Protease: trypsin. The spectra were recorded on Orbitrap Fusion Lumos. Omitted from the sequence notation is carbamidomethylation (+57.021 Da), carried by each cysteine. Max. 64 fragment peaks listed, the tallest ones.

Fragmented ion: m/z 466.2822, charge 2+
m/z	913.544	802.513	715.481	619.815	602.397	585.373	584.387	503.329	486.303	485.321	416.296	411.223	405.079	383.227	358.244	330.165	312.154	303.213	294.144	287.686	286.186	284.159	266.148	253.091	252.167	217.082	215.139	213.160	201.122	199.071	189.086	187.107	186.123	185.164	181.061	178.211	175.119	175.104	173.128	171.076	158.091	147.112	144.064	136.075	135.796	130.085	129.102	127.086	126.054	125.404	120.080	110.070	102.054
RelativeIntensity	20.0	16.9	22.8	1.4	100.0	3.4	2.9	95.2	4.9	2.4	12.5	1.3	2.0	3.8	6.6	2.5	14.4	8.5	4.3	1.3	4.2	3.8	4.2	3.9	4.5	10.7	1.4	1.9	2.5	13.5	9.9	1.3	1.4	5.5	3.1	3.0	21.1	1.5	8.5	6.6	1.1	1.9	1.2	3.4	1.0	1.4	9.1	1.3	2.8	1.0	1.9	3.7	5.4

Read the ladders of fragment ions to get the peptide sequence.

Charge 2+ and m/z 466.2822 put the neutral mass of the precursor at 930.550 Da.

y series (read from the C-terminus; start 19.018, water plus a proton):
y1 175.119: +156.101 = R
y2 303.213: +128.094 = K
y3 416.296: +113.083 = L/I
y4 503.329: +87.033 = S
y5 602.397: +99.068 = V
y6 715.481: +113.084 = L/I
y7 802.513: +87.032 = S
Subtracting the last y ion from MH+: 129.04 = E

From a start of one proton (1.007), the b ions read from the N-terminal end:
b2 217.082: +216.075 = tentatively D + T, or E + S, order unknown
b3 330.165: +113.083 = L/I

Match = ESIVSLKR, mass (calc.) = 930.550 Da. The masses do not tell L from I, so that choice is not read from the ladders.

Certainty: secure, 99%
Peaks accounted for: {"175.119": "y1 +R", "303.213": "y2 +K", "416.296": "y3 +L", "503.329": "y4 +S", "252.167": "y4^2+", "602.397": "y5 +V", "715.481": "y6 +I", "358.244": "y6^2+", "802.513": "y7 +S", "217.082": "b2 +ES", "330.165": "b3 +I", "158.091": "y1-NH3", "286.186": "y2-NH3", "485.321": "y4-H2O", "486.303": "y4-NH3", "584.387": "y5-H2O", "585.373": "y5-NH3", "199.071": "b2-H2O", "312.154": "b3-H2O", "411.223": "b4-H2O", "102.054": "a1", "189.086": "a2", "173.128": "internal-SI-CO", "185.164": "internal-IV-CO", "187.107": "internal-VS", "201.122": "internal-SI", "213.160": "internal-IV"}